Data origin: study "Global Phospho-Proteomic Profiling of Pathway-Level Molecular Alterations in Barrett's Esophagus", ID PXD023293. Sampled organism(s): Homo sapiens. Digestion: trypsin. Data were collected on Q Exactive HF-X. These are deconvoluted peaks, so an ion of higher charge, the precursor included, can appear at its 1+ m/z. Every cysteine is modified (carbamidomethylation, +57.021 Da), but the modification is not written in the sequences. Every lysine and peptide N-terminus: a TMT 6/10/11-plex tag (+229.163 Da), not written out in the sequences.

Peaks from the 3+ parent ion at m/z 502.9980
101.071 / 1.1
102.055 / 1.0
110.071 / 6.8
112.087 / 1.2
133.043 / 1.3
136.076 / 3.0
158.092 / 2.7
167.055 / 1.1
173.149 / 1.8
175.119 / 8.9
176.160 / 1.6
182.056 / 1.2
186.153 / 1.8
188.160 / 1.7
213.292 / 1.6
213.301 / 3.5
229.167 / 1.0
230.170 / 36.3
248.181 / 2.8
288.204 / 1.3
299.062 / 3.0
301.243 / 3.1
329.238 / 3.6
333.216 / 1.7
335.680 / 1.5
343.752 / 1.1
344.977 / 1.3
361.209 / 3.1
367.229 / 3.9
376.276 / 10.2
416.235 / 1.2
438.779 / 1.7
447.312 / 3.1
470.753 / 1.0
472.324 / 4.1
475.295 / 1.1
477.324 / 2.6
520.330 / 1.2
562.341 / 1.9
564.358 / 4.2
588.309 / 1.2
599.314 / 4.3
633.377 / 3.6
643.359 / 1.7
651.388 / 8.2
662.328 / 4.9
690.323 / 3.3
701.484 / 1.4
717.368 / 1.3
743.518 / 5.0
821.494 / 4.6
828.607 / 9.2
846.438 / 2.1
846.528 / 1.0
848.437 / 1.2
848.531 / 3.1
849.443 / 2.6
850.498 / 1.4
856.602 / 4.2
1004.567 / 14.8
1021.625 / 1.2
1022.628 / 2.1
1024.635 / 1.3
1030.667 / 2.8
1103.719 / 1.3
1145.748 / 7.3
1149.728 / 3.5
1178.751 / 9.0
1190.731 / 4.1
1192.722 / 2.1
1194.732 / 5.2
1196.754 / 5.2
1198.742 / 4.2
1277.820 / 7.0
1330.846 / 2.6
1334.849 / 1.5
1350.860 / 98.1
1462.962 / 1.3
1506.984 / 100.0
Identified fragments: {"376.276": "y1+", "477.324": "y2+", "564.358": "y3+", "651.388": "y4+", "821.494": "y6+", "1178.751": "y7+", "329.238": "b1+", "343.752": "b2++", "743.518": "b3+", "856.602": "b4+", "472.324": "b5++", "1030.667": "b6+", "633.377": "y4-H2O+", "301.243": "a1+", "828.607": "a4+", "1506.984": "parent+", "230.170": "whole tag"}
Sequences that fit:
- VKGISSTK, probability 90%
Modifications: only the fixed ones
Precursor error: -1.9 ppm
Explained intensity: 45%
Bonds covered: 7 of 7
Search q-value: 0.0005
Measured neutral mass: 1505.972 Da
Order taken from the database: none